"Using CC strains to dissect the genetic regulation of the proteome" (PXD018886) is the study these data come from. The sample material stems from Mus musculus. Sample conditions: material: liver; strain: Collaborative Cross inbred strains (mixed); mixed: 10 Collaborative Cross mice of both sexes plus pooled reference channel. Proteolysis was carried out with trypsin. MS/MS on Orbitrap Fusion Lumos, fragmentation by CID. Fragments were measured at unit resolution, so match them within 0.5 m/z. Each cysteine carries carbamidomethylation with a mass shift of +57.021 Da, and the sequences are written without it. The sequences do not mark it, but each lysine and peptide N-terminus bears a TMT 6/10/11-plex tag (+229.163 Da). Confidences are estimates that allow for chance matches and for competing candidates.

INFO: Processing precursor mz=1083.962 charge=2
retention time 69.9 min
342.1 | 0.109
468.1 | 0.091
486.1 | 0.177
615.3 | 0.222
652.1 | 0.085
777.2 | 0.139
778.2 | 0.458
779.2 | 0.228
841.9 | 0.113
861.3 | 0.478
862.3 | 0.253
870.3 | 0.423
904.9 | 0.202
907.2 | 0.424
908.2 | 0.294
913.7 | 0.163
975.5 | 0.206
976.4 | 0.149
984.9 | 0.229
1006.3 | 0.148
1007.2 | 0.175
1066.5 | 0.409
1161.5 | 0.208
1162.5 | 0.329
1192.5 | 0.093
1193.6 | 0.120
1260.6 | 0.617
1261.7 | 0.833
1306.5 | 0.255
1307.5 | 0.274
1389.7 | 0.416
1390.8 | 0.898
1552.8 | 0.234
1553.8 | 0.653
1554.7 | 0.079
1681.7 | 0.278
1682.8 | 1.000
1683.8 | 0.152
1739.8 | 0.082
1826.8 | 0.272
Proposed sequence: TCCPINWVEYEGSCY
Certainty: 99%
Modifications: only the fixed ones
Formula: C91[13C]4H136N21[15N]O30S3
Calculated mass: 2165.9059 Da
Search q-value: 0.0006
From protein: Asialoglycoprotein receptor 1 (Asgr1, P34927)
Location: 151-165
Species: Mus musculus
Measured neutral mass: 2165.909 Da
Peptide ends: one end was not made by the enzyme
Residues whose order the peaks leave open: T1-I5, G12-S13, C14-Y15
Fragment annotation: b8 1260.6, b5 861.3, y6 778.2, y7 907.2, b9 1389.7, y7 isotope 908.2, b11 1681.7, y10 1306.5, b5 isotope 862.3, b10 1552.8, y6 isotope 779.2, y5 615.3, b7 1161.5, b6 975.5, y4 486.1, b6 isotope 976.4, y8 1006.3, y2 342.1, y9 1192.5, y4-H2O 468.1